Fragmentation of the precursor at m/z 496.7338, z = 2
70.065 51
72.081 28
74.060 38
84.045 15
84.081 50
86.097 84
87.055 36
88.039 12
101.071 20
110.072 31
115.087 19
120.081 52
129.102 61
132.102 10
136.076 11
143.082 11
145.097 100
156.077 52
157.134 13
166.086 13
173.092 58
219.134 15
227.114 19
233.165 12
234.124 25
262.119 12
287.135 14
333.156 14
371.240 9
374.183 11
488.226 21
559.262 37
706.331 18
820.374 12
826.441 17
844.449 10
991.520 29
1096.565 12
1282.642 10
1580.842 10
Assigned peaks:
y1 +H: 156.077
y2 +A: 227.114
y3 +F: 374.183
y4 +N: 488.226
y5 +A: 559.262
y6 +F: 706.331
y7 +N: 820.374
b2 +TA: 173.092
b3 +N: 287.135
a1: 74.060
a2: 145.097
int NF-CO: 234.124
int NF: 262.119
int ANF: 333.156
Imm-N: 87.055
Imm-H: 110.072
Imm-F: 120.081
What it could be:
1. TANFANFAH (99%)
PTMs: none | Formula: C45H61N13O13 | Share of listed intensity explained: 51% | Backbone bonds with an ion: 7 of 8 | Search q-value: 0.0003 | Species: Homo sapiens | Order not fixed by the main ion series: T1-A2

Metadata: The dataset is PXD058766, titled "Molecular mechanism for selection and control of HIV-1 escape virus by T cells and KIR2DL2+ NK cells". Organisms in this study: Homo sapiens and Human immunodeficiency virus 1. Recorded for this sample: strain: CD4.221-C*12:02; material: B lymphoblastoid cells; treatment: HIV-1 NL4-3 PolV472A infection; genotype: virus Pol V472A mutant; time: 3 days post infection; extract: HLA class I peptides (W6/32 immunoprecipitation); fraction: even fraction pool. There was no protease digestion in this experiment. Acquired on Q Exactive HF.